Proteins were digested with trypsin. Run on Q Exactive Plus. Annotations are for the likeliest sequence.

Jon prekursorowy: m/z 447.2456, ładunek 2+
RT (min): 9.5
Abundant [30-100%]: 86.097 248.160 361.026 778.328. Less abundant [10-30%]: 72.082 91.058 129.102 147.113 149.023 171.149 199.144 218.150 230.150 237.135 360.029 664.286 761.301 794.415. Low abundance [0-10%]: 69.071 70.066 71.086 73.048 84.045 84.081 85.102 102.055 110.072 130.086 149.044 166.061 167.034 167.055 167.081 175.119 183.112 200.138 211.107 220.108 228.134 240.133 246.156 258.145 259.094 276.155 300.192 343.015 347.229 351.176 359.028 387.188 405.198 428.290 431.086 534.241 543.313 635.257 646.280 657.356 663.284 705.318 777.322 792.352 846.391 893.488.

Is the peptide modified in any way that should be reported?
No, there is none to report.

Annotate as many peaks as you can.
y1 (147.113) | y2 (276.155) | y5 (543.313) | y6 (657.356) | y7 (794.415) | b2 (237.135) | b3 (351.176) | y1-H2O (129.102) | y1-NH3 (130.086) | y2-H2O (258.145) | parent (893.488) | imm(P) (70.066) | imm(V) (72.082) | imm(E-H2O) (84.045) | imm(K-NH3) (84.081) | imm(E) (102.055) | imm(H) (110.072)

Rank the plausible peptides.
VHNPAVEK (0.98)